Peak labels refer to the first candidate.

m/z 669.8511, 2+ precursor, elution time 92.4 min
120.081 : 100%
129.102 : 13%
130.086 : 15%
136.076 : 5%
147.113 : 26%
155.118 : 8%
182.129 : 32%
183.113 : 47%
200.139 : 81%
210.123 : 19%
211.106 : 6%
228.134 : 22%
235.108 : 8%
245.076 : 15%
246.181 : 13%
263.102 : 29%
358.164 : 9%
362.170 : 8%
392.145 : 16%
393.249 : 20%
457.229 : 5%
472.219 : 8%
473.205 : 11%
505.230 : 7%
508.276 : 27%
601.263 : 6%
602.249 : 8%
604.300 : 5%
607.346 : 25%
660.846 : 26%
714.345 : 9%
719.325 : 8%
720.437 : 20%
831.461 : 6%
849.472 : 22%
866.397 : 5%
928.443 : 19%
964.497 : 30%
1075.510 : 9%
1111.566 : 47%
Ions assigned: 147.11 y1, 246.18 y2, 393.25 y3, 508.28 y4, 607.35 y5, 849.47 y7, 964.50 y8, 1111.57 y9, 228.13 b2, 129.10 y1-H2O, 130.09 y1-NH3, 831.46 y7-H2O, 210.12 b2-H2O, 211.11 b2-NH3, 472.22 b4-H2O, 473.21 b4-NH3, 601.26 b5-H2O, 602.25 b5-NH3, 714.35 b6-H2O, 928.44 b8-H2O, 1075.51 b9-H2O, 200.14 a2, 660.85 p-H2O++, 235.11 int(FD-CO), 245.08 int(DE), 263.10 int(FD), 362.17 int(VFD), 392.15 int(FDE), 457.23 int(DELV), 505.23 int(FDEL), 120.08 imm. F
Best candidate: QVFDELVDFVK 99%
Mods: none | Chemical formula: C63H95N13O19 | Theoretical neutral mass: 1337.6867 Da | Error: +0.7 ppm | Intensity explained: 83% | From protein: Vitellogenin domain-containing protein (apobb.1, A0A8C4GX89) | Species: Dicentrarchus labrax | Measured neutral mass: 1337.688 Da | Stretches of unproven order: Q1-V2, E5-L6

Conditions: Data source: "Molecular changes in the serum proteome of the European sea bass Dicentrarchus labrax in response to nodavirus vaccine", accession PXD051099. Sample: Dicentrarchus labrax. The sample: material: blood serum. The peptides come from proteins digested with trypsin. Spectra from Orbitrap Exploris 480.